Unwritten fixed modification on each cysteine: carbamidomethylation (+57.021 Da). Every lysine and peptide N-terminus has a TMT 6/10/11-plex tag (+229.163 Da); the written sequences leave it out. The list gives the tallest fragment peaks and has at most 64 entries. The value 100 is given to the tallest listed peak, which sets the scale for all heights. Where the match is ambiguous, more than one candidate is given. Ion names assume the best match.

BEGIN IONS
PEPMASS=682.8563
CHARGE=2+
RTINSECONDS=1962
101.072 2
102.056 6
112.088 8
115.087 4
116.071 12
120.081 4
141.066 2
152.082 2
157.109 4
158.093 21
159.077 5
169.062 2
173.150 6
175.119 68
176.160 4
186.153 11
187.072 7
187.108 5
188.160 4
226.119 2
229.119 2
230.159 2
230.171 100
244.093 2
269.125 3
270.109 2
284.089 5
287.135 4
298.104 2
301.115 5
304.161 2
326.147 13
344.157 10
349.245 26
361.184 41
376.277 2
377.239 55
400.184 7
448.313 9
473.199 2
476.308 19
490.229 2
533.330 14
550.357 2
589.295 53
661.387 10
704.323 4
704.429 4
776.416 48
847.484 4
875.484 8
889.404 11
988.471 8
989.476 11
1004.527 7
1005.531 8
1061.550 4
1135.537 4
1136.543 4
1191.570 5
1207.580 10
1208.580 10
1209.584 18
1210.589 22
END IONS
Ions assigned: 175.119 y1 +R | 304.161 y2 +E | 361.184 y3 +G | 490.229 y4 +E | 589.295 y5 +V | 704.323 y6 +D | 889.404 y8 +GQ | 988.471 y9 +V | 377.239 b1 +F | 476.308 b2 +V | 533.330 b3 +G | 661.387 b4 +Q | 776.416 b5 +D | 875.484 b6 +V | 1004.527 b7 +E | 1061.550 b8 +G | 157.109 y1-H2O | 158.093 y1-NH3 | 287.135 y2-NH3 | 344.157 y3-NH3 | 473.199 y4-NH3 | 349.245 a1 | 448.313 a2 | 847.484 a6 | 159.077 int(EG-CO) | 169.062 int(EG-H2O) | 187.072 int(EG) | 229.119 int(VE) | 244.093 int(QD) | 301.115 int(GQD) | 400.184 int(VGQD) | 101.072 Imm-Q | 102.056 Imm-E | 112.088 Imm-R-NH3 | 120.081 Imm-F | 230.171 cleaved tag | 1005.531 b7 iso1
Assignment: FVGQDVEGER - firm, 99%
Molecular formula: C56[13C]4H94N15[15N]O20; Share of listed intensity explained: 78%; Cleavages seen: 9 of 9; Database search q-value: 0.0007; Organism: Mus musculus; Neutral mass: 1363.698 Da; Order taken from the database: none

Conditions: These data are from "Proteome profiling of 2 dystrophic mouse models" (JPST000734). Sampled organism(s): Mus musculus. Conditions of this sample: strain: C57BL/6 background; material: tibialis anterior muscle; health: mixed: healthy and Duchenne muscular dystrophy models; time: 80 weeks of age; multiplexed genotypes: wild type, mdx, mdx52 (3 mice each); fraction: IEF fraction 27. Digestion of the proteins employed trypsin. Instrument: Q Exactive, HCD.